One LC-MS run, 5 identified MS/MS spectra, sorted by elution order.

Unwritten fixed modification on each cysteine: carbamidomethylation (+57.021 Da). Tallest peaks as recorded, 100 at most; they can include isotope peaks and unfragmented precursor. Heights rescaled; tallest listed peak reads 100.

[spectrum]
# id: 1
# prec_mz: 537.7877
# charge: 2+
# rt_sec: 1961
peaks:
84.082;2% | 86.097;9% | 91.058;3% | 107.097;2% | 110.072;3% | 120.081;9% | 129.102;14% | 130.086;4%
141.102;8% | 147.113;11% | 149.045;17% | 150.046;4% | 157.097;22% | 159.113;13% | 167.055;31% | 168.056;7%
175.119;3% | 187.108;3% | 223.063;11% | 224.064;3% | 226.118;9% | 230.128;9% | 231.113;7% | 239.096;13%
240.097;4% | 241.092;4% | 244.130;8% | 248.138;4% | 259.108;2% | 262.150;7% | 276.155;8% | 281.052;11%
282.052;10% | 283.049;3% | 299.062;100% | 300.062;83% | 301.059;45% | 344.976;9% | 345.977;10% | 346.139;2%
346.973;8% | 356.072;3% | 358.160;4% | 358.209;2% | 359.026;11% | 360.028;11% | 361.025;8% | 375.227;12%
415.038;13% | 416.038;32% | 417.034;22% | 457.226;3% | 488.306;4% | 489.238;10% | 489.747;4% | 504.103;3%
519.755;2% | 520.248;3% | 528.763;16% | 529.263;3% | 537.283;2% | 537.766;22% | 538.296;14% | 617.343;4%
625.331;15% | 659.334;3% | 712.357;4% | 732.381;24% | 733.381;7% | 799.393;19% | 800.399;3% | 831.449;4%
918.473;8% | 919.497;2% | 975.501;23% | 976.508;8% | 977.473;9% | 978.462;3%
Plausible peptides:
#1 VGSVDELVEK (prob. 0.99)
Mass error: +0.4 ppm
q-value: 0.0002
Precursor neutral mass: 1073.561 Da
Matched peaks: 147.113 (y1), 276.155 (y2), 375.227 (y3), 488.306 (y4), 617.343 (y5), 732.381 (y6), 831.449 (y7), 918.473 (y8), 975.501 (y9), 157.097 (b2), 244.130 (b3), 130.086 (y1-NH3), 226.118 (b3-H2O), 129.102 (a2), 358.160 (int. DEL), 457.226 (int. VDEL), 84.082 (imm(K-NH3)), 86.097 (imm(L/I)), 733.381 (y6+i), 976.508 (y9+i)

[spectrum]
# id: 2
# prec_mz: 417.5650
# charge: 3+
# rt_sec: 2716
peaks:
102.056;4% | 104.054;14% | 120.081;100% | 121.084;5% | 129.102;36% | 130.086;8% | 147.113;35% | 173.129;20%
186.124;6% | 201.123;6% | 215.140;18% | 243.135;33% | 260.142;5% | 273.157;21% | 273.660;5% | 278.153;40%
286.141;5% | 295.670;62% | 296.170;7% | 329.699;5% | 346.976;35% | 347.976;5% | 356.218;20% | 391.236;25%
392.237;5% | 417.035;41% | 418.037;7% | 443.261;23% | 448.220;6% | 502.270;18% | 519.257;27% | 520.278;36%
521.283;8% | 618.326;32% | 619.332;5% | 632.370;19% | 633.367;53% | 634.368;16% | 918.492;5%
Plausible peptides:
#1 FGKDAVLELMK (prob. 0.99)
Mass error: -0.7 ppm
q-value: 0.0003
Precursor neutral mass: 1249.673 Da
Matched peaks: 147.113 (y1), 278.153 (y2), 391.236 (y3), 520.278 (y4), 633.367 (y5), 918.492 (y8), 448.220 (b4), 519.257 (b5), 618.326 (b6), 129.102 (y1-H2O), 130.086 (y1-NH3), 260.142 (y2-H2O), 502.270 (y4-H2O), 186.124 (int. GK), 215.140 (int. LE-CO), 243.135 (int. LE), 286.141 (int. DAV), 356.218 (int. LEL), 102.056 (imm(E)), 104.054 (imm(M)), 120.081 (imm(F)), 121.084 (imm(F)+i), 392.237 (y3+i), 521.283 (y4+i), 619.332 (b6+i), 634.368 (y5+i)

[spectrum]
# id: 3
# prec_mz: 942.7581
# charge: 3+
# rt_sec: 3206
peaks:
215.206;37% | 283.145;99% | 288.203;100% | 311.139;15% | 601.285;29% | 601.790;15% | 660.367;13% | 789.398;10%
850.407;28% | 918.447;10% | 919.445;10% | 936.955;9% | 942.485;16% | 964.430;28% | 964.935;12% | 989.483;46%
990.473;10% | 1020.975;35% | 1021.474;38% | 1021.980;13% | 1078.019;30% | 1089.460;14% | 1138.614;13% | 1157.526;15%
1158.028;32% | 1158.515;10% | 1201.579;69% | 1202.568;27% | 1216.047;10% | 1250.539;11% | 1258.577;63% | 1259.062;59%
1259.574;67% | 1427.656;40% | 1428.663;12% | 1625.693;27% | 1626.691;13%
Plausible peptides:
#1 YFSDCILNDRDPEPDAEEGLSDLR (prob. 0.90)
Mass error: +2.6 ppm
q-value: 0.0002
Precursor neutral mass: 2825.252 Da
Matched peaks: 288.203 (y2), 660.367 (y6), 789.398 (y7), 918.447 (y8), 989.483 (y9), 1201.579 (y11), 601.285 (y11(2+)), 1427.656 (y13), 964.430 (y17(2+)), 1020.975 (y18(2+)), 1157.526 (y20(2+)), 1258.577 (y22(2+)), 311.139 (b2), 1625.693 (b13), 283.145 (a2), 601.790 (y11(2+)+i), 919.445 (y8+i), 964.935 (y17(2+)+i), 1021.474 (y18(2+)+i), 1021.980 (y18(2+)+2i), 1158.028 (y20(2+)+i), 1428.663 (y13+i), 1626.691 (b13+i)

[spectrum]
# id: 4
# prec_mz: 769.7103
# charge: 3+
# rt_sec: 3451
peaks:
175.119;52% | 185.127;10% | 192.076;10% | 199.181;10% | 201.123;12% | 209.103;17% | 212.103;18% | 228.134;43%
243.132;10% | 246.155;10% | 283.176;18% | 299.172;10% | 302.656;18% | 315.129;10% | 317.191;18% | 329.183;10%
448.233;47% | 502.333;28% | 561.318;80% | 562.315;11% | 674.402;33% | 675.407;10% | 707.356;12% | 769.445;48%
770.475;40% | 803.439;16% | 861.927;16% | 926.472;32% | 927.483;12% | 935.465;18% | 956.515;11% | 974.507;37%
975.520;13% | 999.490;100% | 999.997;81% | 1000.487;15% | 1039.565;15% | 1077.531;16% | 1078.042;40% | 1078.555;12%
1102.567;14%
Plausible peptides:
#1 GGILAEYGLSDEQGNEIIMAAR (prob. 0.90)
Mass error: -5.3 ppm
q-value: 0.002
Precursor neutral mass: 2306.109 Da
Matched peaks: 175.119 (y1), 246.155 (y2), 317.191 (y3), 448.233 (y4), 561.318 (y5), 674.402 (y6), 803.439 (y7), 974.507 (y9), 1102.567 (y10), 228.134 (b3), 185.127 (int. LA), 201.123 (int. LS), 243.132 (int. EI), 315.129 (int. EQG), 675.407 (y6+i)

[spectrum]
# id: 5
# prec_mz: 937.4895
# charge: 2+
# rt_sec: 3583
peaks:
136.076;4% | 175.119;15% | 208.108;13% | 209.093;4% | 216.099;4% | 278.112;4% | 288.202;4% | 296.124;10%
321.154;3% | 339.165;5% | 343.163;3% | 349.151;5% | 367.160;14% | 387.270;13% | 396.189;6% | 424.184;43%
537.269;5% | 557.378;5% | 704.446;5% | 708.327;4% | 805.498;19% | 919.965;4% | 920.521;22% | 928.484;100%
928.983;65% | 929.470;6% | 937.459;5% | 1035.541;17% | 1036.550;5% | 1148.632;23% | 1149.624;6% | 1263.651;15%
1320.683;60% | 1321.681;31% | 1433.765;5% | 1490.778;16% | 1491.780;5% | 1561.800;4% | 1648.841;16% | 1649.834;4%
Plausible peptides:
#1 QPSAGLGDLDDTFAVVLR (prob. 0.99)
Mass error: +3.4 ppm
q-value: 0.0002
Precursor neutral mass: 1872.964 Da
Matched peaks: 175.119 (y1), 288.202 (y2), 387.270 (y3), 557.378 (y5), 704.446 (y6), 805.498 (y7), 920.521 (y8), 1035.541 (y9), 1148.632 (y10), 1263.651 (y11), 1320.683 (y12), 1433.765 (y13), 1490.778 (y14), 1561.800 (y15), 1648.841 (y16), 208.108 (b2-H2O), 209.093 (b2-NH3), 296.124 (b3-NH3), 367.160 (b4-NH3), 424.184 (b5-NH3), 537.269 (b6-NH3), 708.327 (b8-H2O), 928.484 (prec-H2O(2+)), 216.099 (int. SAG), 343.163 (int. GLGD), 928.983 (prec-H2O(2+)+i), 1036.550 (y9+i), 1321.681 (y12+i), 1491.780 (y14+i), 1649.834 (y16+i)

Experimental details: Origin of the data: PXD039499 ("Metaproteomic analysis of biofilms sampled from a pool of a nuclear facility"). Experimental condition: organism: biofilm bacterial community (Sphingomonas, Caulobacter, Acidovorax); material: biofilm scraped from pool wall; setting: storage pool for radioactive materials in a nuclear facility. Proteolytic enzyme: trypsin. Instrument used: Q Exactive HF.